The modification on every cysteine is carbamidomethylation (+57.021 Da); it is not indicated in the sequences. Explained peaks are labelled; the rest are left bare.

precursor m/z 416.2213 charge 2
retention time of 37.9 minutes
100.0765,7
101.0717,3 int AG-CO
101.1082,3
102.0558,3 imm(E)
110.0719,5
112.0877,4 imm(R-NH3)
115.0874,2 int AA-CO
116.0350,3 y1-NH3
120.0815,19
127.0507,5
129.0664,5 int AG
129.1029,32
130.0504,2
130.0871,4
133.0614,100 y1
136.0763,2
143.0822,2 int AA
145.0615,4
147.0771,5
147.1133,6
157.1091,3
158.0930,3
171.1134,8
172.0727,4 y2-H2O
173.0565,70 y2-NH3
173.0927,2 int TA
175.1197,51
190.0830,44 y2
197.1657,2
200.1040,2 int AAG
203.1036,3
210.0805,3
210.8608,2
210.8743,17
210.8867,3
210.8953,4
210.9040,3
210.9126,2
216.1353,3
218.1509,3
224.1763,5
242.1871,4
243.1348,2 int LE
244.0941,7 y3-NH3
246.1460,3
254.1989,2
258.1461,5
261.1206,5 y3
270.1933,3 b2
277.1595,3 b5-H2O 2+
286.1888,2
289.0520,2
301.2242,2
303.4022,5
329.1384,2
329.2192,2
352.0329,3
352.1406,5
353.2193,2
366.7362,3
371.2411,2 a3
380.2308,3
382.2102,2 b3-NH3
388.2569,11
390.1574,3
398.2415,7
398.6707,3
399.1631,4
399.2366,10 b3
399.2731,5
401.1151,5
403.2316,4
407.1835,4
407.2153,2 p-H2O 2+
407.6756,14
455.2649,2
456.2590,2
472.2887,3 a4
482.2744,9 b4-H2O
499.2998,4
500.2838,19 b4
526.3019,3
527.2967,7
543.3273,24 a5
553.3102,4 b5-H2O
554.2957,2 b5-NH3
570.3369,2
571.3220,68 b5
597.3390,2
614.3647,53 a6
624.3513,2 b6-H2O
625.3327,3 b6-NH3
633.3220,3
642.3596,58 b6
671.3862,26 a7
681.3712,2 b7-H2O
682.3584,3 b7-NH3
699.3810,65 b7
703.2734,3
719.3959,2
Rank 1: RLETAAGN [high]
Theoretical neutral mass: 830.4246 Da; Explained intensity: 65%; Bonds covered: 6 of 7; Measured neutral mass: 830.428 Da; Specificity: one end was not made by the enzyme; Order not shown by the fragments: R1-L2

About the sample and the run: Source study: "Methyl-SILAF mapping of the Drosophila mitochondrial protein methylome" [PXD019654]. The origin of the sample is Drosophila melanogaster. Cleaved with trypsin. Dissociation method: HCD.